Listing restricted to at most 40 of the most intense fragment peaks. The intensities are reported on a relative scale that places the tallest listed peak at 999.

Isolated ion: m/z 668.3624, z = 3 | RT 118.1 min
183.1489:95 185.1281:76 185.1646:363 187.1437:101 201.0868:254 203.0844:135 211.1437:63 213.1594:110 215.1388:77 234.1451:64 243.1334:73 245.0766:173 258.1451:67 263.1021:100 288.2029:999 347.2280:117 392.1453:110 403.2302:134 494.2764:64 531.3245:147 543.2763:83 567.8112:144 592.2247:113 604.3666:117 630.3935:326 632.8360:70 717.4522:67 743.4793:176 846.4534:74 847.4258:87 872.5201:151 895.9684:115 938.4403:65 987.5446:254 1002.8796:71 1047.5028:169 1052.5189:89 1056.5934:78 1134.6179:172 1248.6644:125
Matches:
1. IVGEDKIGMTNQITGVISK, 0.90
PTMs: none
Mass error: -5.7 ppm
Matched intensity: 20%
Bonds covered: 6 of 18
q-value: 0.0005
Source protein: GTP pyrophosphokinase (relA, Q8KC80)
Location: 661-679
Organism: Chlorobaculum tepidum
Residues the ladder does not order: I1-V2, G3-I7, G8-Q12, T14-V16, S18-K19
Peak annotations: 185.1646 (a(2)) | 213.1594 (b(2)) | 215.1388 (y(4)-17^2) | 234.1451 (y(2)) | 347.2280 (y(3)) | 604.3666 (y(6)) | 717.4522 (y(7)) | 895.9684 (y(17)^2) | 1248.6644 (y(12))
Probable co-eluting peptide: AEFDEIVKDIR (2+), giving 201.0868 (b(2)) | 288.2029 (y(2)) | 403.2302 (y(3)) | 531.3245 (y(4)) | 592.2247 (b(5)) | 630.3935 (y(5)) | 743.4793 (y(6)) | 872.5201 (y(7)) | 987.5446 (y(8)) | 1047.5028 (b(9)) | 1134.6179 (y(9))

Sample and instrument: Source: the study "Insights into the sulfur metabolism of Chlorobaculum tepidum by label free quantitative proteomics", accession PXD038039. Biological source: Chlorobaculum tepidum TLS. Conditions of this sample: material: whole cell lysate; time: 40 hours post incubation. Cleaved with trypsin. Fragmentation mode: HCD.